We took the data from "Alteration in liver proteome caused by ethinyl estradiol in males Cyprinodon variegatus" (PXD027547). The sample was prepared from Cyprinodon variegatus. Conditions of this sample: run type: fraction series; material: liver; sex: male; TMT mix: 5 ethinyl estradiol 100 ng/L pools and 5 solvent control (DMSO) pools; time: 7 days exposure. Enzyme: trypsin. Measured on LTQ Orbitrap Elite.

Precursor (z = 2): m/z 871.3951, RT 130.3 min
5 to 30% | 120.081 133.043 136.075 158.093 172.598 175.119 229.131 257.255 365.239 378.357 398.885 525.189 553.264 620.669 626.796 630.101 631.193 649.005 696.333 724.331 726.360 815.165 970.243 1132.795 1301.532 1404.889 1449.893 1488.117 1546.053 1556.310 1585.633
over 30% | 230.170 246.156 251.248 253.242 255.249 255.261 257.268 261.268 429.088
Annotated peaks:
120.081,F immonium
133.043,C(cam) immonium
136.075,Y immonium
158.093,y1-NH3
175.119,y1
229.131,y2-NH3
230.170,cleaved tag
246.156,y2
365.239,a1
553.264,b2
696.333,a4
724.331,b4
726.360,y6
Candidate: [TMT6plex]-YC[Carbamidomethyl]GNYEAFFDAR
P(correct): 90%
Alternative assignments: none
Molecular formula: C76[13C]4H109N18[15N]O23S
Theoretical neutral mass: 1740.7769 Da
Error: -0.7 ppm
Intensity explained: 36%
Cleavages seen: 5 of 11
Measured neutral mass: 1740.776 Da